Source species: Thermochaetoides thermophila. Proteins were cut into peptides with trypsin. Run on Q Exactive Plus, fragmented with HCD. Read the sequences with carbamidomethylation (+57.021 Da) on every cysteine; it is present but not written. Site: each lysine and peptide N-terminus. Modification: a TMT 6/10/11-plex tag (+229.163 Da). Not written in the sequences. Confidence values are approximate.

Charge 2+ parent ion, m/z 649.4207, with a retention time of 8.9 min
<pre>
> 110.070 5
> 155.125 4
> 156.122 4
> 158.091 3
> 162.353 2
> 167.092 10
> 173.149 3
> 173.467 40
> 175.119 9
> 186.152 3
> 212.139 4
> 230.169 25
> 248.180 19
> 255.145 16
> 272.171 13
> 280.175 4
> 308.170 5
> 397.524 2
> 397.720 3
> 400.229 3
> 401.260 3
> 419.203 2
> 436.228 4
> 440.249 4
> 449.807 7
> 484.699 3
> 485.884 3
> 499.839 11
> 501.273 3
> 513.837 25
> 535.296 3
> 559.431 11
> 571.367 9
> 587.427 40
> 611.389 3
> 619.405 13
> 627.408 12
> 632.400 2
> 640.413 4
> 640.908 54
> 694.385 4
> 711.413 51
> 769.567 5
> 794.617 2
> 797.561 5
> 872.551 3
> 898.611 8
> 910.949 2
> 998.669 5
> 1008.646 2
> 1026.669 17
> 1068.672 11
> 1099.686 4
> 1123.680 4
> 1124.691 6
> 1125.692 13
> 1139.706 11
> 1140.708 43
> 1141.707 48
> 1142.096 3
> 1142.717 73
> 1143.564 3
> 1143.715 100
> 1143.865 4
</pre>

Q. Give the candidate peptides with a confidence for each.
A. KPITQPR (0.98)

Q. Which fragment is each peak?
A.
- 158.091: y1-NH3
- 175.119: y1
- 230.169: whole tag
- 255.145: y2-NH3
- 272.171: y2
- 400.229: y3
- 440.249: internal-PITQ
- 449.807: b4(2+)
- 501.273: y4
- 513.837: b5(2+)
- 559.431: a1
- 587.427: b1
- 640.413: precursor-H2O(2+)
- 640.908: precursor-NH3(2+)
- 694.385: y6-NH3
- 711.413: y6
- 769.567: a3
- 797.561: b3
- 898.611: b4
- 998.669: a5
- 1026.669: b5

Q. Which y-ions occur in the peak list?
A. y1, y2, y3, y4 and y6.

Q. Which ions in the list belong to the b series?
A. b1, b3, b4 and b5.